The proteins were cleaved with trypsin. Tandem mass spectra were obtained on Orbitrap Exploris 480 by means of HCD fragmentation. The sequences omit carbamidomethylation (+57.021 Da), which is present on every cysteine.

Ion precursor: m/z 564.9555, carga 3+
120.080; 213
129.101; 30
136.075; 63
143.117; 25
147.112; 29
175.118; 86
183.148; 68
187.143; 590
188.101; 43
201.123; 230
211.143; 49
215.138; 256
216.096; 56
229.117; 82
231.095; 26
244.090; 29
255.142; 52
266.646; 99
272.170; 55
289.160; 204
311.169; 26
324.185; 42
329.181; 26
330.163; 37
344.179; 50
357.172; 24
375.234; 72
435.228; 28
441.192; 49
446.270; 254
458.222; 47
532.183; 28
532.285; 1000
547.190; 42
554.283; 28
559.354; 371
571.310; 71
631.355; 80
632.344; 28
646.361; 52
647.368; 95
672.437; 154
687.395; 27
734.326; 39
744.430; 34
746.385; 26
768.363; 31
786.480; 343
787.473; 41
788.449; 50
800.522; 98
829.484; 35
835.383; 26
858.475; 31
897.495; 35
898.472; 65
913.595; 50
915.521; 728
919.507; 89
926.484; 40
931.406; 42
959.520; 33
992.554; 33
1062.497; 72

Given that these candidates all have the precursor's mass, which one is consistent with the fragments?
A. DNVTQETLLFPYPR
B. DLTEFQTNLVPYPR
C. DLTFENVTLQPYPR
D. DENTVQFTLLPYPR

Which one? B, DLTEFQTNLVPYPR.

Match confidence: high
Fragment ions: 175.118 [y1], 272.170 [y2], 435.228 [y3], 532.285 [y4], 266.646 [y4^2], 631.355 [y5], 744.430 [y6], 858.475 [y7], 959.520 [y8], 229.117 [b2], 330.163 [b3], 734.326 [b6], 835.383 [b7], 1062.497 [b9], 255.142 [y2-17], 441.192 [b4-18], 931.406 [b8-18], 201.123 [a2], 311.169 [TNL-18 internal], 329.181 [TNL internal], 344.179 [LTE internal], 120.080 [immonium F], 136.075 [immonium Y]